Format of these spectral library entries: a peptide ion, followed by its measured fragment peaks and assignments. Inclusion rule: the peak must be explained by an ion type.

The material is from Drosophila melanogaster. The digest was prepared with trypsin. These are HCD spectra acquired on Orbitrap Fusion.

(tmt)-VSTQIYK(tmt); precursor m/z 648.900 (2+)
(136.076 2) = immonium Y|(230.113 2) = int. TQ|
(230.170 100) = tag ion|(299.135 3) = int. STQ-18|
(301.243 32) = a1|(317.145 4) = int. STQ|
(329.238 35) = b1|(376.275 33) = y1|
(388.275 3) = a2|(416.270 17) = b2|
(430.229 3) = int. STQI|(489.323 6) = a3|
(499.307 4) = b3-18|(517.318 13) = b3|
(539.339 45) = y2|(617.381 12) = a4|
(627.366 5) = b4-18|(639.895 6) = p-18^2+|
(645.377 44) = b4|(652.422 23) = y3|
(730.466 8) = a5|(758.460 30) = b5|
(762.471 1) = y4-18|(763.455 4) = y4-17|
(780.481 12) = y4|(881.529 13) = y5|
(893.528 4) = a6|(921.524 12) = b6|
(950.551 2) = y6-18|(968.561 41) = y6
Reliability: secure

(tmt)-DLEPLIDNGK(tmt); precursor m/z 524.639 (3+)
(183.149 5) = int. PL-28|(201.123 1) = int. ID-28|
(211.144 3) = int. PL|(227.103 1) = int. EP|
(229.118 2) = int. ID|(230.170 12) = tag ion|
(345.197 12) = b1|(376.275 8) = y1|
(430.286 5) = a2|(433.297 24) = y2|
(439.255 2) = int. PLID|(458.281 20) = b2|
(530.313 6) = y3-17|(547.340 25) = y3|
(559.329 10) = a3|(569.313 2) = b3-18|
(587.323 100) = b3|(644.358 3) = y4-18|
(645.340 15) = y4-17|(662.367 41) = y4|
(684.376 24) = b4|(757.441 1) = y5-18|
(758.424 5) = y5-17|(769.466 19) = a5|
(775.451 8) = y5|(779.450 2) = b5-18|
(797.461 42) = b5|(910.545 1) = b6|
(1025.572 1) = b7
Reliability: secure

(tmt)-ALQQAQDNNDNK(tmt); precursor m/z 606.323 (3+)
(200.103 6) = int. QA|(230.077 4) = int. DN|
(230.170 65) = tag ion|(244.092 4) = int. QD|
(273.212 7) = a1|(301.207 34) = b1|
(376.275 30) = y1|(386.296 9) = a2|
(414.291 81) = b2|(473.292 8) = y2-17|
(490.318 54) = y2|(514.355 13) = a3|
(542.350 100) = b3|(587.335 3) = y3-18|
(588.318 3) = y3-17|(642.413 16) = a4|
(653.382 6) = b4-17|(670.408 67) = b4|
(702.361 6) = y4-17|(713.451 8) = a5|
(719.388 14) = y4|(724.418 5) = b5-17|
(741.446 31) = b5|(816.405 7) = y5-17|
(833.432 10) = y5|(841.509 3) = a6|
(869.504 7) = b6|(931.432 10) = y6-17|
(948.458 12) = y6|(984.531 6) = b7|
(1059.490 5) = y7-17|(1076.516 2) = y7
Reliability: secure